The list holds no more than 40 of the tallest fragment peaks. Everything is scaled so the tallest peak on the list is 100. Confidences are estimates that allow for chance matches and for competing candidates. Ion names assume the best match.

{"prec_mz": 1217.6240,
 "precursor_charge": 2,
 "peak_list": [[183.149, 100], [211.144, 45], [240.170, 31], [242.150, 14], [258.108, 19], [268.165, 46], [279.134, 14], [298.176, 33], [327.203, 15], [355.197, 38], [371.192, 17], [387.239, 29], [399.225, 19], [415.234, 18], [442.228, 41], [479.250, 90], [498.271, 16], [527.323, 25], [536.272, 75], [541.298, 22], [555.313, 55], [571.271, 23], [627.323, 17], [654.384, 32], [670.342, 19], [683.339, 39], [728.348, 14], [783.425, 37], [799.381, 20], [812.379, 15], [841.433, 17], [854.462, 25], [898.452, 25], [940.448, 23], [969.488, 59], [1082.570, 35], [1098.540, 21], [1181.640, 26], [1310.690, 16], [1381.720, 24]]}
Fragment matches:
479.250,y4
536.272,y5
683.339,y6
812.379,y7
940.448,y8
399.225,b4
555.313,b6
654.384,b7
783.425,b8
854.462,b9
969.488,b10
1082.570,b11
1181.640,b12
1310.690,b13
1381.720,b14
183.149,int PI-CO
211.144,int PI
242.150,int LQ
258.108,int QE
268.165,int GPI
298.176,int PIS
355.197,int GPIS
371.192,int LQE
415.234,int FGPI
442.228,int EALQ
Best candidate: GLIDGVVEADLVEALQEFGPISY
Confidence: 99%
Matched intensity: 75% | Protein match: Heterogeneous nuclear ribonucleoprotein L (Hnrnpl, Q8R081) | Organism: Mus musculus | Cleavage: one end was not made by the enzyme

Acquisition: Taxon: Mus musculus. Proteins were proteolysed with trypsin. Analysis was carried out on Q Exactive.